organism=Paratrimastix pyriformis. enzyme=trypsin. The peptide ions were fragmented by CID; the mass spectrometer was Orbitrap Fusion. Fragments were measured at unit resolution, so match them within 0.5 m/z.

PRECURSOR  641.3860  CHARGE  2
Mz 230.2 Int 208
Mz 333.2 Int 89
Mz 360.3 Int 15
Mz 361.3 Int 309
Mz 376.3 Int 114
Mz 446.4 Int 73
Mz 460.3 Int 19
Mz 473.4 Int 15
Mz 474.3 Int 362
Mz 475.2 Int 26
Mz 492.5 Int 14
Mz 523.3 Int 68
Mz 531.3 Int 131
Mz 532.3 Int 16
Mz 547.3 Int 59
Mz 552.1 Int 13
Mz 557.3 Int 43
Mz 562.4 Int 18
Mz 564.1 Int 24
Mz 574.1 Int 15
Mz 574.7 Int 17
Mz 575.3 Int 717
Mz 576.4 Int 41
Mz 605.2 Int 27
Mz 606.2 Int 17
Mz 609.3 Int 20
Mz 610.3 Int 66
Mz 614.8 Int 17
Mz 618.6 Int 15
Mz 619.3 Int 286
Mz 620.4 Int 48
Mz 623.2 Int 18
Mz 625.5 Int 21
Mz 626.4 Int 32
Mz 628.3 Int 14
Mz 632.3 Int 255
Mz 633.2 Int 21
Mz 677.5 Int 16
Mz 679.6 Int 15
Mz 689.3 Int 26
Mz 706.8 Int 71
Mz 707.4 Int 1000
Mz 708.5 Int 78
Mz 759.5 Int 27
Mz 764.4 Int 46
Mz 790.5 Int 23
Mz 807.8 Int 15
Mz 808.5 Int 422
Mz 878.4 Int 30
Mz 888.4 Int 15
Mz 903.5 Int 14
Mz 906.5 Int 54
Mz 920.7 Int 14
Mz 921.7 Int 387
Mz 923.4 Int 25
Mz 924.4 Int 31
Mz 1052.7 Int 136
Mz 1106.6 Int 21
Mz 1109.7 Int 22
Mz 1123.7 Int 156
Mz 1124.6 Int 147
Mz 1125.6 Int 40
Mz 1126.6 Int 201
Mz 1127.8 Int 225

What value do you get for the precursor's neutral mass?
1280.757 Da, the result of (m/z minus 1.00728) times 2.

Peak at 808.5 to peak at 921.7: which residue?
The spacing of 113.2 matches leucine or isoleucine (L/I), whose residue mass is 113.1.

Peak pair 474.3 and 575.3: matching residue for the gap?
For a gap of 101.0, the match is threonine (T), with residue mass 101.0.

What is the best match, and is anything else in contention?
1. (tmt)-MLTPSFK(tmt) (99%)

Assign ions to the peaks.
333.2 [a1], 361.3 [b1], 376.3 [y1], 446.4 [a2], 474.3 [b2], 475.2 [b2 M+1], 523.3 [y2], 547.3 [a3], 557.3 [b3-H2O], 575.3 [b3], 576.4 [b3 M+1], 610.3 [y3], 632.3 [parent-H2O(2+)], 707.4 [y4], 708.5 [y4 M+1], 759.5 [b5], 790.5 [y5-H2O], 808.5 [y5], 878.4 [a6], 906.5 [b6], 921.7 [y6]

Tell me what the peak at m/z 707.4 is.
m/z 707.4 is labelled y4, which refers to the last 4 residues (PSFK), charge 1+.

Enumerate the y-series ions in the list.
y1, y2, y3, y4, y5 and y6.